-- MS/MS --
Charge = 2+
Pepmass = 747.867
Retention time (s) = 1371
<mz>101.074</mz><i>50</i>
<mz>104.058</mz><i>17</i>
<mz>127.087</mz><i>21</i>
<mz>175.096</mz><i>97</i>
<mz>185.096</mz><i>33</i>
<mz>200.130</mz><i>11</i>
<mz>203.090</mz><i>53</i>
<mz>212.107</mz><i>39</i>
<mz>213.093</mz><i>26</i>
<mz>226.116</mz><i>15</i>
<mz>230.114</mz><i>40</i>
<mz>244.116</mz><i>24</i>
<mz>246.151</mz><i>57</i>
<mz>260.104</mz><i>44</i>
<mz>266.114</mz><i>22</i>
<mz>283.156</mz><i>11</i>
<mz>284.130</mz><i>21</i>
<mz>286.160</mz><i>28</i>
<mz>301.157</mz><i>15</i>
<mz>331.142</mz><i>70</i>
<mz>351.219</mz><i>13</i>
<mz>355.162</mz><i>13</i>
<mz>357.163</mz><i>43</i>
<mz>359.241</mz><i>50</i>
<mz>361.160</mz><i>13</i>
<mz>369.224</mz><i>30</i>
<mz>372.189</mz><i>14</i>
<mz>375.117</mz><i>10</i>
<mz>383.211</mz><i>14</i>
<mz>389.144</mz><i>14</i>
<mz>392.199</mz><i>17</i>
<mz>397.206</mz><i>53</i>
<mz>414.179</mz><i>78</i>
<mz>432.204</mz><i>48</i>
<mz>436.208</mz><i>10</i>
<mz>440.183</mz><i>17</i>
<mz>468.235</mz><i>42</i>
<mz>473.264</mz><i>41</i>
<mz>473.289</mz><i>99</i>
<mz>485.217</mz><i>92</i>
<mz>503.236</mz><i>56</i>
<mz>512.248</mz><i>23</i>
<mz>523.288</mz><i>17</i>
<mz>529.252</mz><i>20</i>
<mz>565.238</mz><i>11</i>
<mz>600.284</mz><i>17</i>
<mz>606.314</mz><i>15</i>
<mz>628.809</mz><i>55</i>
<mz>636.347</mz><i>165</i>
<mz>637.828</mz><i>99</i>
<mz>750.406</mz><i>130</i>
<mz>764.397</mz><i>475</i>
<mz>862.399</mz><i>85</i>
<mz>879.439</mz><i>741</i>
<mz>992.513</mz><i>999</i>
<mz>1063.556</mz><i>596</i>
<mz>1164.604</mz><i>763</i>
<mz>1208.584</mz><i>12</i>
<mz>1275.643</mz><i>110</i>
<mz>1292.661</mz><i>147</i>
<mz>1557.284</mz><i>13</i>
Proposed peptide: no confident match

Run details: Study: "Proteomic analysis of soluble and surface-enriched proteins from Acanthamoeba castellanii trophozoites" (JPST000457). Protease for the digest: trypsin.